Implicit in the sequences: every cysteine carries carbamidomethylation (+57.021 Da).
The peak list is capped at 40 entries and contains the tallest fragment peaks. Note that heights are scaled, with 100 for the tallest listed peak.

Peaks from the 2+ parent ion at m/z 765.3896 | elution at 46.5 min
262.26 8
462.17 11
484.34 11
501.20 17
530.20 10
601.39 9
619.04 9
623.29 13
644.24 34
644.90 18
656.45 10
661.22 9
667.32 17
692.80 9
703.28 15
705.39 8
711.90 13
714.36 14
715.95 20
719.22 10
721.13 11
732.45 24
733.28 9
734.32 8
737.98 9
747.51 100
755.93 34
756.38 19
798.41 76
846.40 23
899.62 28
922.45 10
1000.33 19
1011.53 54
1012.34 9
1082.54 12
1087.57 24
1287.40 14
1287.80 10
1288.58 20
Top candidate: ISELSTTPNPTAGGGK
Confidence: good
PTMs: none; Backbone bonds with an ion: 4 of 15; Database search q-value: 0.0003; From protein: Uncharacterized protein (AB1Y20_005872, A0AB34J030); Residues: 70-85; Protein's organism: Prymnesium parvum; Measured neutral mass: 1528.765 Da
Fragment annotation:
- 530.20: b5
- 714.36: b7-H2O
- 732.45: b7
- 733.28: b7 isotope
- 755.93: precursor-H2O 2+
- 798.41: y9
- 899.62: y10
- 1087.57: y12

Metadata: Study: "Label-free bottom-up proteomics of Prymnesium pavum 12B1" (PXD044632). Species of origin: Prymnesium parvum. Sample conditions: strain: 12B1; material: lyophilized cell pellet; extract: tryptic peptides (urea/SDS lysate). Digestion enzyme: trypsin. Measured on Orbitrap Fusion (CID). Low-resolution MS/MS; allow 0.5 m/z on fragment masses.